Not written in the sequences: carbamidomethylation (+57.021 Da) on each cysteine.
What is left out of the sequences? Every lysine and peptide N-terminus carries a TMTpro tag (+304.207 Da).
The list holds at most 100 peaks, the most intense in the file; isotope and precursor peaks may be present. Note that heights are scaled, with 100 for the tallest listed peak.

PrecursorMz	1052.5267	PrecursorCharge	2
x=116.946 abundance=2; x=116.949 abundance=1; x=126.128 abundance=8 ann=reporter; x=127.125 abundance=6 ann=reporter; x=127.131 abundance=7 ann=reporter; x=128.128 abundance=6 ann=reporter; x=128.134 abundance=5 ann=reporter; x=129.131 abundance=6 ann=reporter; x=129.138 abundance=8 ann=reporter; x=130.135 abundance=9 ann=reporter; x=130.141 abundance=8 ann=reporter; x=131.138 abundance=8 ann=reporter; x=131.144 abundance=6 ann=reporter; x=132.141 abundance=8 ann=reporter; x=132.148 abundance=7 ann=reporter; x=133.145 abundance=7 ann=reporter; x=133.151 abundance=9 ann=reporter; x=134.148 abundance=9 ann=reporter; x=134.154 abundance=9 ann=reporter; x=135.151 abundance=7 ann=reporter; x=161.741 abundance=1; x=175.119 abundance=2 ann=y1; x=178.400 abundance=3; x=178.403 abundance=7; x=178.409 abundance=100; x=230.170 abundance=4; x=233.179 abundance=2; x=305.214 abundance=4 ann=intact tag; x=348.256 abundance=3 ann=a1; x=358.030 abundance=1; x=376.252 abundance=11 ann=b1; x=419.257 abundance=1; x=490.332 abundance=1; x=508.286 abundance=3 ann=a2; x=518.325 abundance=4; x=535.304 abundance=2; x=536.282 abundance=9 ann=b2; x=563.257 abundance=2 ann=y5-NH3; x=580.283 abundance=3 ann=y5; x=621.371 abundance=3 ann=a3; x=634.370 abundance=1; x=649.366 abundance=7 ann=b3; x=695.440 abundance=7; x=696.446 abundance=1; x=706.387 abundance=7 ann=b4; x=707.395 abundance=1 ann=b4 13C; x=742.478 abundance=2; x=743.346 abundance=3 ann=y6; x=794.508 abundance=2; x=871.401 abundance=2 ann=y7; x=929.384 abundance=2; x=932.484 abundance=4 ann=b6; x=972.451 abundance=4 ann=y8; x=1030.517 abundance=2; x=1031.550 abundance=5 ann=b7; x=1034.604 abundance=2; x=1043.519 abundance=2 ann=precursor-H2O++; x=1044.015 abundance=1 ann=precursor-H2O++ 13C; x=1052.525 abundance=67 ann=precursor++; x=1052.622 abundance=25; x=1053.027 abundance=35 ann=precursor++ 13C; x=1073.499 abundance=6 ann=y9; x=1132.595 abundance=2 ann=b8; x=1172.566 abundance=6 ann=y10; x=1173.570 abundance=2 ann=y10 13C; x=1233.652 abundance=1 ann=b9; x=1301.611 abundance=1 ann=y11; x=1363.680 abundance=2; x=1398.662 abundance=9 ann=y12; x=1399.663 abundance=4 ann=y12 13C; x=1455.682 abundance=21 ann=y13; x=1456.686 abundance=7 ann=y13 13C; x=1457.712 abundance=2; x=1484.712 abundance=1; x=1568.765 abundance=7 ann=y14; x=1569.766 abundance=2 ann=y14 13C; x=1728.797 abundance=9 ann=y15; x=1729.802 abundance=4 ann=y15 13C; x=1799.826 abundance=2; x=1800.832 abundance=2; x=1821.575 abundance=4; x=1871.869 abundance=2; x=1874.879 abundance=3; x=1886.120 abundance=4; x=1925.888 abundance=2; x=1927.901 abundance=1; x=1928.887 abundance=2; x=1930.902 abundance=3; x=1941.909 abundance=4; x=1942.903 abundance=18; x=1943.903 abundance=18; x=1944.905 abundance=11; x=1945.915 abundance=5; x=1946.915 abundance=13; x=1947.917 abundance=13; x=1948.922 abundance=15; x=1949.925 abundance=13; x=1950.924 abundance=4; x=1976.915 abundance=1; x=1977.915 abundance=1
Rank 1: ACLGPEVTTQYGGQYR, near certain, 99%
Modifications: only the fixed ones
Formula: C85[13C]7H143N23[15N]2O29S
Calculated mass: 2103.0380 Da
Error: +0.4 ppm
Matched intensity: 55%
Cleavages seen: 12 of 15
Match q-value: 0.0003
Source protein: Acylamino-acid-releasing enzyme (APEH, P13798)
Position in protein: 29-44
Organism: Homo sapiens
Peptide ends: one end was not made by the enzyme

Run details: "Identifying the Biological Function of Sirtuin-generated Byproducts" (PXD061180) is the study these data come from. The sample derives from Homo sapiens. The study asks whether O-acetyl-ADP-ribose, a byproduct of sirtuin deacetylation, and related metabolites bind proteins. HCT116 cell lysates were treated with water or each metabolite, heated over a temperature gradient, and the soluble proteome was quantified in one TMTpro multiplex using a proteome integral solubility (PISA) assay. The runs are basic reversed-phase fractions of that single multiplex. Sample details: strain: HCT116; material: cell lysate; extract: soluble fraction after 48-58 °C heat gradient; multiplexed treatments: water control, O-acetyl-ADP-ribose, ADP-ribose, nicotinamide, NAD, AMP (1 mM each). Digestion protease: trypsin. Instrument = Orbitrap Fusion Lumos; fragmentation = HCD.